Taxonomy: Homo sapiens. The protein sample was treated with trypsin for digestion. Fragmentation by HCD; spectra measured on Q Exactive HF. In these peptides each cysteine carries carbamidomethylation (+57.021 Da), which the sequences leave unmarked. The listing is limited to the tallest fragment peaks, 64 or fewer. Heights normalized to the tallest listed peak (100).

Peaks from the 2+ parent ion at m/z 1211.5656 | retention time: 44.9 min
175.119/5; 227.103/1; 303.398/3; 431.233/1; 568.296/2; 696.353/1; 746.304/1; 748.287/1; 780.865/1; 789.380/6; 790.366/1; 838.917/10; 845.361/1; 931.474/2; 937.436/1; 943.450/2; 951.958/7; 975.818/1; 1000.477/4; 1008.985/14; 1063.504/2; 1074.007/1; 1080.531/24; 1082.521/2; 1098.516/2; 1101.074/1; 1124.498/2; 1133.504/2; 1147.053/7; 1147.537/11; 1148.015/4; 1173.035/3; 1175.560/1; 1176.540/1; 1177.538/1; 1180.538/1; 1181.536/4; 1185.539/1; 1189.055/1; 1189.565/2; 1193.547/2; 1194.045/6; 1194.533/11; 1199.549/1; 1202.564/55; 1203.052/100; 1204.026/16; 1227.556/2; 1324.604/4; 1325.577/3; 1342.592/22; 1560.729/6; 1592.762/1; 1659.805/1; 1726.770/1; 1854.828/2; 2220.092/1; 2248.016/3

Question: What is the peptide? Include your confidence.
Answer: EFENPEVPREDQQQQHQQR
ID confidence: confident

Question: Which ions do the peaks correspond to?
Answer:
- 175.12: y1
- 227.10: int PE
- 431.23: y3
- 568.30: y4
- 696.35: y5
- 746.30: b6
- 780.87: y12-NH3++
- 789.38: y12++
- 838.92: y13++
- 845.36: b7
- 943.45: y15-NH3++
- 951.96: y15++
- 1000.48: y16-NH3++
- 1008.99: y16++
- 1063.50: y8-NH3
- 1080.53: y8
- 1098.52: b9
- 1124.50: b18++
- 1147.05: y18++
- 1177.54: y9-H2O
- 1202.56: p-H2O++
- 1203.05: p-NH3++
- 1227.56: b10
- 1324.60: y10
- 1325.58: b11-NH3
- 1342.59: b11
- 1560.73: y12-NH3
- 1659.81: y13-NH3
- 1726.77: b14
- 1854.83: b15
- 2248.02: b18

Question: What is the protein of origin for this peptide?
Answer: Double-strand-break repair protein rad21 homolog (RAD21, O60216), residues 419 to 437.

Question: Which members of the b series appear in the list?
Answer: b6, b7, b9, b10, b11, b14, b15 and b18.

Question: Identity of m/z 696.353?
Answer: It is y5 at m/z 696.353: the last 5 residues (QHQQR), charge 1+.

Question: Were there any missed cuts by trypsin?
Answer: 1 missed, following R9.